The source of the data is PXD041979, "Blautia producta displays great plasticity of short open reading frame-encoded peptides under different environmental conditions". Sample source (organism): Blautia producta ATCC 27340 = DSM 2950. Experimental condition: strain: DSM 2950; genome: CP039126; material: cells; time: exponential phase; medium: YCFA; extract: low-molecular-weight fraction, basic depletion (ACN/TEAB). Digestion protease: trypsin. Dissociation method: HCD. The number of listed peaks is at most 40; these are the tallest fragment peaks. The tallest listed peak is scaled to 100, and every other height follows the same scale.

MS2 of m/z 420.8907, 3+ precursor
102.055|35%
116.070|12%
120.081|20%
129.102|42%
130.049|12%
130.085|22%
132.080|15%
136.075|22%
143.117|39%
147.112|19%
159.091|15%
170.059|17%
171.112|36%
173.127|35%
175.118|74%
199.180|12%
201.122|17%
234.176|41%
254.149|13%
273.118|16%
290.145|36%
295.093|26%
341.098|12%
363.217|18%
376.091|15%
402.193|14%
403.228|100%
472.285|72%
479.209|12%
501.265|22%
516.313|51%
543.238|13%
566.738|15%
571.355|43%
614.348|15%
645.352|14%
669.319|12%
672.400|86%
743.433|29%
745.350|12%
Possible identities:
1) WKDVSEIIDR: secure
PTMs: none | Calculated mass: 1259.6510 Da | Bonds covered: 5 of 9 | Protein: Methylenetetrahydrofolate reductase (GXM18_01110, A0ABX6J296) | Position in protein: 289-298
Fragment ions: 175.118 (y1 +R); 290.145 (y2 +D); 403.228 (y3 +I); 516.313 (y4 +I); 645.352 (y5 +E); 745.350 (b6); 273.118 (y2-17); 102.055 (immonium E); 159.091 (immonium W)
Probably mixed in: VATVSLPR [z=2] - 171.112 (b2); 472.285 (y4); 571.355 (y5); 672.400 (y6); 743.433 (y7)